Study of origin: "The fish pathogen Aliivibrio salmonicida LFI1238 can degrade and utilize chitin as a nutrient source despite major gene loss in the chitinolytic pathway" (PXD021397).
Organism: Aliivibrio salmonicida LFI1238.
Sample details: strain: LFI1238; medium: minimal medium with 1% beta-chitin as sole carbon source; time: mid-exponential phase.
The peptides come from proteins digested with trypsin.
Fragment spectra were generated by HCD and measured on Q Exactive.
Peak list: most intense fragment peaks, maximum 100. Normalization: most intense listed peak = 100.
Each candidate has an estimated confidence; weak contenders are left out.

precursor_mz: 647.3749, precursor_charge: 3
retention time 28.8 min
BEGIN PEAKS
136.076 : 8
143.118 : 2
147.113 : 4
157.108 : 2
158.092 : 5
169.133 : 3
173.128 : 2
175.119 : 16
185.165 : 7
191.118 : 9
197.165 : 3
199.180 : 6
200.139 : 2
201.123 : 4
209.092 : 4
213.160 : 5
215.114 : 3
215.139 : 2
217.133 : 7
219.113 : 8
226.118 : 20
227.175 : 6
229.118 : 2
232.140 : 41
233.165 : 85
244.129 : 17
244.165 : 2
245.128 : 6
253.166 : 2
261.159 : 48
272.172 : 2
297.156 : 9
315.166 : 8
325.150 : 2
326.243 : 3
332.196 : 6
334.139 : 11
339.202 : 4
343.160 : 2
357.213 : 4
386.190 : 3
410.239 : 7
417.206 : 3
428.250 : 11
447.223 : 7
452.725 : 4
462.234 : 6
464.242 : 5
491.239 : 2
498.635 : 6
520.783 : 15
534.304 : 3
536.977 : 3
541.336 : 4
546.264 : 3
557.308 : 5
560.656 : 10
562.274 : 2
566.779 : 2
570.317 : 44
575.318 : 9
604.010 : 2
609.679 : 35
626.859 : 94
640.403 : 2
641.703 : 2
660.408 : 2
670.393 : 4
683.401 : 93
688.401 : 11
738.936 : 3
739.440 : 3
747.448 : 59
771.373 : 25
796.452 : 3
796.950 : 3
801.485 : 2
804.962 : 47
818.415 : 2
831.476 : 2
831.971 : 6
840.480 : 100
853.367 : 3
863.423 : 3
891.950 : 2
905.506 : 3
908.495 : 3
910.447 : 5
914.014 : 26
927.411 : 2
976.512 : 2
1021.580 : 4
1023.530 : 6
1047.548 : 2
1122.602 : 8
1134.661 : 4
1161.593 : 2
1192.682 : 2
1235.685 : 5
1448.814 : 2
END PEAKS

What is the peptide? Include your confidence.
IFADKLIVIRPQGQEGR, 99%

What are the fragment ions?
* 175.12 = y1 +R
* 232.14 = y2 +G
* 546.26 = y5 +GQE
* 771.37 = y7 +PQ
* 386.19 = y7++
* 464.24 = y8++ +R
* 520.78 = y9++ +I
* 570.32 = y10++ +V
* 626.86 = y11++ +I
* 683.40 = y12++ +L
* 747.45 = y13++ +K
* 804.96 = y14++ +D
* 536.98 = y14+++
* 840.48 = y15++ +A
* 560.66 = y15+++
* 914.01 = y16++ +F
* 609.68 = y16+++
* 261.16 = b2 +IF
* 332.20 = b3 +A
* 447.22 = b4 +D
* 575.32 = b5 +K
* 688.40 = b6 +L
* 801.49 = b7 +I
* 157.11 = y1-H2O
* 158.09 = y1-NH3
* 215.11 = y2-NH3
* 910.45 = y8-NH3
* 1023.53 = y9-NH3
* 1122.60 = y10-NH3
* 1235.69 = y11-NH3
* 738.94 = y13-NH3++
* 796.45 = y14-NH3++
* 831.48 = y15-H2O++
* 831.97 = y15-NH3++
* 905.51 = y16-NH3++
* 557.31 = b5-H2O
* 670.39 = b6-H2O
* 233.17 = a2
* 660.41 = a6
* 641.70 = p-NH3+++
* 185.17 = internal IV-CO
* 191.12 = internal FA-CO
* 199.18 = internal LI-CO
* 213.16 = internal IV
* 219.11 = internal FA
* 226.12 = internal PQ
* 227.18 = internal LI
* 244.13 = internal DK
* 315.17 = internal ADK
* 326.24 = internal LIV
* 334.14 = internal FAD
* 357.21 = internal DKL
* 428.25 = internal ADKL
* 462.23 = internal FADK
* 739.44 = y13-NH3++ isotope
* 796.95 = y14-NH3++ isotope